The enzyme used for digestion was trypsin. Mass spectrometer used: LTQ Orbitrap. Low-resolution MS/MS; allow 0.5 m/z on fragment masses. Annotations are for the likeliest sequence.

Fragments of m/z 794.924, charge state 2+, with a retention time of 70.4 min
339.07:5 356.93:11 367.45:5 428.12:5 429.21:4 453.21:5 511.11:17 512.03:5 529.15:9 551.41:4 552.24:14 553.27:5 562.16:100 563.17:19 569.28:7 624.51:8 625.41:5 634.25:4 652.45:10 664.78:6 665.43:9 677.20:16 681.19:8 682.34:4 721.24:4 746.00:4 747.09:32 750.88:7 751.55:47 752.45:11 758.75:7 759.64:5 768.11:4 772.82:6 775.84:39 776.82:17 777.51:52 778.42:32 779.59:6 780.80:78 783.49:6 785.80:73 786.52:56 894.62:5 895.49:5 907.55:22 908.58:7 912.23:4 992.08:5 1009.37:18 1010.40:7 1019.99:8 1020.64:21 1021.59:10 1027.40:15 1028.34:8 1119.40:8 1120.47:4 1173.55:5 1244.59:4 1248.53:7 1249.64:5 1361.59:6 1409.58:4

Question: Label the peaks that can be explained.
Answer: [(562.16, "y_4"), (677.20, "y_5 +D"), (907.55, "y_7 +ET"), (1020.64, "y_8 +L"), (511.11, "y_8 2+"), (1119.40, "y_9 +V"), (1248.53, "y_10 +E"), (1361.59, "y_11 +I"), (681.19, "y_11 2+"), (569.28, "b_5"), (912.23, "b_8 +LET"), (1027.40, "b_9 +D"), (453.21, "b_4-NH3"), (552.24, "b_5-NH3"), (665.43, "b_6-NH3"), (895.49, "b_8-NH3"), (1009.37, "b_9-H2O"), (1244.59, "b_11-NH3"), (785.80, "parent-H2O 2+"), (553.27, "b_5-NH3 iso1"), (563.17, "y_4 iso1"), (908.58, "y_7 iso1"), (1021.59, "y_8 iso1"), (1028.34, "b_9 iso1"), (1120.47, "y_9 iso1"), (1249.64, "y_10 iso1")]

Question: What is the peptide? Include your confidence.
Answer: QVIEVLETDPHFR(+6) (confidence 99%)

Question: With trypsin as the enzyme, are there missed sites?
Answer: None present.

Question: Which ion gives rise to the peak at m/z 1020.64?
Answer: m/z 1020.64 represents y_8, namely the last 8 residues (LETDPHFR), charge 1+.